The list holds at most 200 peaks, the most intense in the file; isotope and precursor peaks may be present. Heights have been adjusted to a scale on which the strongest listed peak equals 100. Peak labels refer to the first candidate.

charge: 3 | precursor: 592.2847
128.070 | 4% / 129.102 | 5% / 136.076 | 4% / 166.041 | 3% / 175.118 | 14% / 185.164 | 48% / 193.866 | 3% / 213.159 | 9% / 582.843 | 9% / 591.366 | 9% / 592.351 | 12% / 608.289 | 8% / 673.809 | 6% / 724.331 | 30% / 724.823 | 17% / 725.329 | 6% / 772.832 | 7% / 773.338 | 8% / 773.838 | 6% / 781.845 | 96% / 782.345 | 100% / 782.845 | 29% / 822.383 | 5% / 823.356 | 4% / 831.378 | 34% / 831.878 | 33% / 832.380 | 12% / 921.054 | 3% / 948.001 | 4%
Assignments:
mz,ion
136.076,Imm-Y
175.118,y1
185.164,a2
213.159,b2
608.289,y10++
673.809,y11++
724.331,y12++
772.832,y13-H2O++
773.338,y13-NH3++
773.838,y13-NH3++ 13C
781.845,y13++
782.345,y13++ 13C
782.845,y13++ 13C2
831.378,y14++
831.878,y14++ 13C
832.380,y14++ 13C2
Peptide: IVDTMYNATNNELVR and a sodium ion in place of a proton (+21.982 Da), position not fixed by the fragments, tentative, 40%

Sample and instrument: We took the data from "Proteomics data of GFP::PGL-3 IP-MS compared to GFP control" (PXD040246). In terms of species, the sample is from Caenorhabditis elegans. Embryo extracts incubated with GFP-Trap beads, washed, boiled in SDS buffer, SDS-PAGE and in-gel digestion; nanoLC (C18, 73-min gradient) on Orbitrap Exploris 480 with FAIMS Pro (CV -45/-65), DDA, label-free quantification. Recorded for this sample: material: embryos; treatment: heat stress (26 °C); extract: GFP-Trap immunoprecipitation. Proteolysis: trypsin. The spectra come from Orbitrap Exploris 480, and fragmentation was by HCD.